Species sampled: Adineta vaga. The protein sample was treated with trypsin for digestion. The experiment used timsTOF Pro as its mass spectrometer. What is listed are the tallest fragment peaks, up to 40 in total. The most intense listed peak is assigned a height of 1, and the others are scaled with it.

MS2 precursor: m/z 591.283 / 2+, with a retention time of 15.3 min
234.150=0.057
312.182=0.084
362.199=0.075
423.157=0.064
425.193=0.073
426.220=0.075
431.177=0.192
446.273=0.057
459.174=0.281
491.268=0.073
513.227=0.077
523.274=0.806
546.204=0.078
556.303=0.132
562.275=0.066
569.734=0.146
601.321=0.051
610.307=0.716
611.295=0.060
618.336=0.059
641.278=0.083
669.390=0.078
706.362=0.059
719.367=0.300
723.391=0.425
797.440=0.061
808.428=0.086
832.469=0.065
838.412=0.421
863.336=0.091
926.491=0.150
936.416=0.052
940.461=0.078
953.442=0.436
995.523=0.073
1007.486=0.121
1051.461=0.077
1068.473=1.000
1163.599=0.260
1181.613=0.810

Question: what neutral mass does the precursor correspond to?
The m/z less the proton mass (1.00728), all multiplied by 2, is 1180.551 Da.

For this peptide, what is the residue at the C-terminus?
That is arginine (R).

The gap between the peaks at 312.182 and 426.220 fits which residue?
Gap of 114.038 observed, consistent with residue mass 114.043 for asparagine (N).

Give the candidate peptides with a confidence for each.
IDDDLSPNHR - 99%

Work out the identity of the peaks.
y2 = 312.182 | y6++ = 362.199 | y3 = 426.220 | a4 = 431.177 | b4 = 459.174 | y4 = 523.274 | y5 = 610.307 | b6-H2O = 641.278 | y6-NH3 = 706.362 | y6 = 723.391 | y7 = 838.412 | y8-NH3 = 936.416 | y8 = 953.442 | y9 = 1068.473

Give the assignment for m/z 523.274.
The ion at m/z 523.274 is y4, corresponding to the last 4 residues (PNHR), charge 1+.

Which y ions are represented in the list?
y2, y3, y4, y5, y6, y7, y8 and y9.

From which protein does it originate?
Adenylate kinase 7 (EDS130_LOCUS13998, A0A814KBE1, Adineta ricciae), residues 596 to 605 (other genes whose proteins hold it: 1).

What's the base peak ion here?
Assignment for m/z 1068.473: y9, i.e. the last 9 residues (DDDLSPNHR), charge 1+.